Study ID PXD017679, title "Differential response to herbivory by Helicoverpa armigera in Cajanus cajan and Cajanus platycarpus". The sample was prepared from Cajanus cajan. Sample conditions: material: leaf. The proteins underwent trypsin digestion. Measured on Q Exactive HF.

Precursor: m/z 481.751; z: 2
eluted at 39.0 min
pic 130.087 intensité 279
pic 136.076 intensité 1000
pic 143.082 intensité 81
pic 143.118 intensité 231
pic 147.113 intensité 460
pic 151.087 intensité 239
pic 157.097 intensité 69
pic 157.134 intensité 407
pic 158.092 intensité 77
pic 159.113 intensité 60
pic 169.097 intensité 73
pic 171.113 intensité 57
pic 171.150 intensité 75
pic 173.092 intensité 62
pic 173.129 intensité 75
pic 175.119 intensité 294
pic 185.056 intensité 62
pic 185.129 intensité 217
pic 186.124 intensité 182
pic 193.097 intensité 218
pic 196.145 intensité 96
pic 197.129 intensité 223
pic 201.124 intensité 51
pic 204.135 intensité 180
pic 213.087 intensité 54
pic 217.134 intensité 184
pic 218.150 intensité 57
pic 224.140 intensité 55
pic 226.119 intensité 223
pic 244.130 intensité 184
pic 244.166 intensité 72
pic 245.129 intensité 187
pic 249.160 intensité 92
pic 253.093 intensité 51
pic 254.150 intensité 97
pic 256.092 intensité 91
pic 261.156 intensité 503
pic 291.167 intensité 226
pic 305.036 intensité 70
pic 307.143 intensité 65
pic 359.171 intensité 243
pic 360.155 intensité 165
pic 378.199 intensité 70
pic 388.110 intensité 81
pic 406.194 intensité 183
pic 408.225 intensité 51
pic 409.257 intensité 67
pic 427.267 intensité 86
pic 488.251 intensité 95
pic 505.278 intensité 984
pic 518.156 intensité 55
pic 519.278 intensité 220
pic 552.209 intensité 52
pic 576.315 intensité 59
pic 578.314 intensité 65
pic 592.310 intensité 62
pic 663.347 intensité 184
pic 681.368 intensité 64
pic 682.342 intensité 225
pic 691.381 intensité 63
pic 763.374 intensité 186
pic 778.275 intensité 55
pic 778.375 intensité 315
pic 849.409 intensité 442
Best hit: IADSAPFNK
Posterior probability: 99%
Competing matches: none
Modified residues: none; Molecular formula: C43H67N11O14; Calculated monoisotopic mass: 961.4869 Da; Explained intensity: 40%; Cleavages seen: 8 of 8; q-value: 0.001; Species: Cajanus cajan; Cleavage: one end was not made by the enzyme; Order taken from the database: none
Annotation: y1-NH3+ 130.087, y1+ 147.113, a2+ 157.134, b2+ 185.129, y2-NH3+ 244.130, y2+ 261.156, internal-PFN 359.171, y3+ 408.225, y4-NH3+ 488.251, y4+ 505.278, y5+ 576.315, y6+ 663.347, y7+ 778.375, y8+ 849.409